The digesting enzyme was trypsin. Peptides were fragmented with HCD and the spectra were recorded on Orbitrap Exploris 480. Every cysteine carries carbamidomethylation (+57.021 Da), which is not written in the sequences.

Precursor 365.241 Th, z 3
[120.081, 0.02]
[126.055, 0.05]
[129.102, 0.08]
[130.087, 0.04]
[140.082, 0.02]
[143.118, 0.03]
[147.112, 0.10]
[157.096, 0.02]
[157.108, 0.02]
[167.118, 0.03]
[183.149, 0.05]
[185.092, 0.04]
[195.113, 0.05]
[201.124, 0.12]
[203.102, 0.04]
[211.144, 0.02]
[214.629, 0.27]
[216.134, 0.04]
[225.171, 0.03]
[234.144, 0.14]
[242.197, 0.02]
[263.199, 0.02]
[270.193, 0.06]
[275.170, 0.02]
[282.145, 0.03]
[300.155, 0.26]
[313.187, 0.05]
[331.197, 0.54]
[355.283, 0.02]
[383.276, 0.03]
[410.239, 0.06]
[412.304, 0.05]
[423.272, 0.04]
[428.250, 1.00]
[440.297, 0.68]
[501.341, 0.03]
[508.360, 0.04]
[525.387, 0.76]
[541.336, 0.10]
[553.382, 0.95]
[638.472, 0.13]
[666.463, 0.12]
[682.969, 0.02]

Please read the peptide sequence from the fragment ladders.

The precursor appears at m/z 365.241 with charge 3+; its neutral mass is 1092.701 Da.

y ions in order from the C-terminus, measured from water plus a proton (19.018):
y1 147.112: +128.094 = K
y2 234.144: +87.032 = S
y3 331.197: +97.053 = P
y4 428.250: +97.053 = P
y5 541.336: +113.086 = L/I
MH+ - last y ion: 552.37 = residues left unassigned

Starting from a proton (1.007), the b series reads from the N-terminus:
b2 270.193: +269.186 = a gap that could be L/I + R
b3 383.276: +113.083 = L/I
b4 440.297: +57.021 = G
b5 553.382: +113.085 = L/I
b6 666.463: +113.081 = L/I

Putting the steps together: <gap 269.186>LGLLPPSK. This is not a full sequence. L = Leu or Ile.

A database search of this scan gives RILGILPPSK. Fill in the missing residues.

RI accounts for the 269.186 gap (calc. 269.185).
Calculated mass 1092.702 Da; observed 1092.701 Da.

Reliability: 99%
Matched peaks: 428.250 -> y4; 553.382 -> b5; 525.387 -> a5; 440.297 -> b4; 331.197 -> y3; 214.629 -> y4++; 234.144 -> y2; 638.472 -> a6; 666.463 -> b6; 541.336 -> y5; 147.112 -> y1; 129.102 -> y1-H2O; 410.239 -> y4-H2O; 270.193 -> b2; 183.149 -> LP-CO internal; 313.187 -> y3-H2O; 412.304 -> a4; 195.113 -> PP internal; 185.092 -> PS internal; 423.272 -> b4-NH3; 130.087 -> y1-NH3; 216.134 -> y2-H2O; 383.276 -> b3; 282.145 -> PPS internal; 167.118 -> PP-CO internal; 242.197 -> a2; 211.144 -> LP internal; 157.096 -> y3-H2O++; 355.283 -> a3